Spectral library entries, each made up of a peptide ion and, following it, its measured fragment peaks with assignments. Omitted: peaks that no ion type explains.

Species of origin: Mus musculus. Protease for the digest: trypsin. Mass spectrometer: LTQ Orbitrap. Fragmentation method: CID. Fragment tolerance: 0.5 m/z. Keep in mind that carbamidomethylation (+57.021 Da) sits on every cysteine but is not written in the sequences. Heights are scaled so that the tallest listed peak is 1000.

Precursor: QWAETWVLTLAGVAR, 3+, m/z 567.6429
peak 345.53 43 y3
peak 402.39 688 y4
peak 403.47 108 y4 isotope
peak 451.48 76 b7++
peak 473.43 421 y5
peak 474.39 56 y5 isotope
peak 507.97 170 b8++
peak 549.52 350 b9-H2O++
peak 558.28 149 b9++
peak 586.56 110 y6
peak 587.58 33 y6 isotope
peak 606.09 784 b10-H2O++
peak 615.04 271 b10++
peak 641.64 289 b11-H2O++
peak 650.60 1000 b11++
peak 679.31 158 b12++
peak 687.62 122 y7
peak 728.60 152 b13++
peak 764.25 85 b14++
peak 901.62 91 b7
Certainty: almost certain, 99%